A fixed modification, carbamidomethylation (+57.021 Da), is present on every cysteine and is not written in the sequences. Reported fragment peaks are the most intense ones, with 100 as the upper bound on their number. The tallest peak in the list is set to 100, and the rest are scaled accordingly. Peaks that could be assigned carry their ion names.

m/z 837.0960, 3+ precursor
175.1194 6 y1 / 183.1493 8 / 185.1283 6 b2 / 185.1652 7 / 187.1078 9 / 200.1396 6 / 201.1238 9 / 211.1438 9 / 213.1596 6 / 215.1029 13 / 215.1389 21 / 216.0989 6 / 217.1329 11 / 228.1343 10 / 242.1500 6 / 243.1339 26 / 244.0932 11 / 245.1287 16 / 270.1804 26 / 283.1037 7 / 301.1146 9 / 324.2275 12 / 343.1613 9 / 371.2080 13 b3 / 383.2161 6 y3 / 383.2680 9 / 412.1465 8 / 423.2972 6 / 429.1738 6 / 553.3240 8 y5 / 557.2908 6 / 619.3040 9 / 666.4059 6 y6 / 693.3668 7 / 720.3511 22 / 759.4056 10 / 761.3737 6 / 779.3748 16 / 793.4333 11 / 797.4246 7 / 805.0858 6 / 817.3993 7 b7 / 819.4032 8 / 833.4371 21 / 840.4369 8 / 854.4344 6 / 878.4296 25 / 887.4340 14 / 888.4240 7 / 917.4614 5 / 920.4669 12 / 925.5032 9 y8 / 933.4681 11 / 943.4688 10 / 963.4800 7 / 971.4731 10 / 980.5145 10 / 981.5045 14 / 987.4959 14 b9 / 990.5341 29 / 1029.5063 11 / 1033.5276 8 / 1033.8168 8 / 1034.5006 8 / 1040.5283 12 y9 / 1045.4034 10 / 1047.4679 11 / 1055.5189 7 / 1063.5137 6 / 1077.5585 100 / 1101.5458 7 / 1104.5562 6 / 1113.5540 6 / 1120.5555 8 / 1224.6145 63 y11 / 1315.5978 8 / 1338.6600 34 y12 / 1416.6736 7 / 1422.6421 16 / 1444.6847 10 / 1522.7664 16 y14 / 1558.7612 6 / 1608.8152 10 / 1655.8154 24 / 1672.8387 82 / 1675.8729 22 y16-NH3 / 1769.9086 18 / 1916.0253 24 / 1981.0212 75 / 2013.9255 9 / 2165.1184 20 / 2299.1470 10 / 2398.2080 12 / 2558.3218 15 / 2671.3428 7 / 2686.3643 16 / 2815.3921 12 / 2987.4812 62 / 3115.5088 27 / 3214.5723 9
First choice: LAWMTDVVAAINPSDQMIAVHAR
Reliability: 99%
Mods: none
Theoretical neutral mass: 2508.2617 Da
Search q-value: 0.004

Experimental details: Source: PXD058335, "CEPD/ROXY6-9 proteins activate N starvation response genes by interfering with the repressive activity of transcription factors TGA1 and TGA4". Species of origin: Arabidopsis thaliana. Sample conditions: strain: Col-0; material: root; treatment: biotin 150 µM, 1 h; extract: streptavidin pull-down of biotinylated proteins. The proteins were cleaved with trypsin. Measured on Q Exactive HF. Where isotope peaks gave a fragment's charge, it was converted to its singly charged m/z.